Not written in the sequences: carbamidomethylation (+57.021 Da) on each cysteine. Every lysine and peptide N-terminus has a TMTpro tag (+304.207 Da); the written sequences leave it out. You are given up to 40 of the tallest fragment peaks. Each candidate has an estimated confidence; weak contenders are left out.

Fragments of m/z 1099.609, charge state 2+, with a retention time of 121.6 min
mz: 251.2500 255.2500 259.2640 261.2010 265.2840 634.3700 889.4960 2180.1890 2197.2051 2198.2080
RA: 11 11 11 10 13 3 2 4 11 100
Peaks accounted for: 634.3700: b3 +SLE, 889.4960: b6 +PGT, 2198.2080: p
Ranking:
* SLEPGTPQWANYVK, tentative, 60%
Measured neutral mass: 2197.203 Da

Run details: Organism(s): Cricetulus griseus. Recorded for this sample: run type: fraction series; strain: CHO-K1 GS; material: cells; extract: tryptic peptides, high pH reversed-phase fraction; fraction: fraction 3. Enzymatic digestion was performed using trypsin. These spectra were measured on timsTOF Pro.